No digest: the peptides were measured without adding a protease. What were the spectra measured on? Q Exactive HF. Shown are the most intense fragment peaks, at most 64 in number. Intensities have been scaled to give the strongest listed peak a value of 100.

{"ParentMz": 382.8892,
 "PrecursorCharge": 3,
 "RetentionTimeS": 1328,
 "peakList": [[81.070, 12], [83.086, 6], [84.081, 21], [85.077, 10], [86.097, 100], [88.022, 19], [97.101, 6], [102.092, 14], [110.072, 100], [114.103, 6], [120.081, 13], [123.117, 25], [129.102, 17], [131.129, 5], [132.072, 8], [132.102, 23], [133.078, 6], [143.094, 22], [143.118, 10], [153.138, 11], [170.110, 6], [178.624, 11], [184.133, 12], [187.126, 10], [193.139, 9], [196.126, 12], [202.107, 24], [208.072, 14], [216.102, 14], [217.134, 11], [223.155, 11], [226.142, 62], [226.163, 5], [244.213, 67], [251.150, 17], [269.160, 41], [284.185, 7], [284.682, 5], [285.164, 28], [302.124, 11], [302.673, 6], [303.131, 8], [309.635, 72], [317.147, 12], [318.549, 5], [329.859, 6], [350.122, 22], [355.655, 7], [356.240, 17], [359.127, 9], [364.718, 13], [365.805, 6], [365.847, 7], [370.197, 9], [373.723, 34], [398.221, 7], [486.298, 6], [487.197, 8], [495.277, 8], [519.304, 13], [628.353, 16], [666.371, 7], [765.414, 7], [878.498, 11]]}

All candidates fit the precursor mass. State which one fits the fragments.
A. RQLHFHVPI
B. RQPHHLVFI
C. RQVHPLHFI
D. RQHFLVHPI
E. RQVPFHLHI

Answer: E

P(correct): 0.98
Interpreted peaks: y1 (132.102), y2 (269.160), y4 (519.304), y5 (666.371), b2 (285.164), b5 (628.353), b6 (765.414), b7 (878.498), y2-H2O (251.150), a3 (356.240), int. FHL (398.221), immonium L/I (86.097), immonium H (110.072), immonium F (120.081)